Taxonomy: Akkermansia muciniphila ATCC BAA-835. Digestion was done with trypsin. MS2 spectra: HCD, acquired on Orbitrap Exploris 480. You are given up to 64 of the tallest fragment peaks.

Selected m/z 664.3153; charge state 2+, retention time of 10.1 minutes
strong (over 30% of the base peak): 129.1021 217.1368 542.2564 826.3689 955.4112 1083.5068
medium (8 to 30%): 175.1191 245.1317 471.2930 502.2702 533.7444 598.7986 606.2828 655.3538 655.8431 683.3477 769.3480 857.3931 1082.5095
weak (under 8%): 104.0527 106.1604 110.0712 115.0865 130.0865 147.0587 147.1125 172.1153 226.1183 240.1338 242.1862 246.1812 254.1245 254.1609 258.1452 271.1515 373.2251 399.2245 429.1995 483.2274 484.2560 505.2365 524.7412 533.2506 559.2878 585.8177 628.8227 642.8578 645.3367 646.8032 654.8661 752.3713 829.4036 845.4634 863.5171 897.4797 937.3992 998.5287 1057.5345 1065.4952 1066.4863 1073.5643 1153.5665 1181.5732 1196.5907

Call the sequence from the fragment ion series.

The 2+ precursor ion, m/z 664.3153, has neutral mass 1326.616 Da.

y ladder, read from the C-terminal end, beginning with water plus a proton (19.018):
y1 175.1191: +156.1013 = R
y ion 505.2365: +330.1174 = a gap that this step does not resolve
y ion 606.2828: +101.0463 = T
y ion 769.3480: +163.0652 = Y
y ion 826.3689: +57.0209 = G
y ion 955.4112: +129.0423 = E
y ion 1083.5068: +128.0956 = K
y ion 1196.5907: +113.0839 = L/I
Interval from the last y ion to the full peptide (MH+): 131.03 = M

Here is the b series, read from the N-terminus and starting from a proton (1.007):
b2 245.1317: +244.1244 = possibly F + P, or L/I + M
b3 373.2251: +128.0934 = K
b4 502.2702: +129.0451 = E
b5 559.2878: +57.0176 = G

Sequence with mass gaps: MLKEGYT[330.1174 Da]R. L stands for leucine or isoleucine, which have the same mass.

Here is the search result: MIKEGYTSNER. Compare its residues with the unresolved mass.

Gap 330.1174 -> SNE (330.118)
Its calculated mass is 1326.624 Da, and the precursor gives 1326.616.

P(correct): 90%
Ion assignments: [(104.0527, "immonium M"), (175.1191, "y1"), (217.1368, "a2"), (240.1338, "internal KE-H2O"), (242.1862, "internal IK"), (245.1317, "b2"), (258.1452, "internal KE"), (373.2251, "b3"), (484.2560, "b4-H2O"), (502.2702, "b4"), (505.2365, "y4"), (533.2506, "y9-H2O(2+)"), (533.7444, "y9-NH3(2+)"), (542.2564, "y9(2+)"), (559.2878, "b5"), (598.7986, "y10(2+)"), (606.2828, "y5"), (769.3480, "y6"), (826.3689, "y7"), (937.3992, "y8-H2O"), (955.4112, "y8"), (1065.4952, "y9-H2O"), (1066.4863, "y9-NH3"), (1083.5068, "y9"), (1196.5907, "y10")]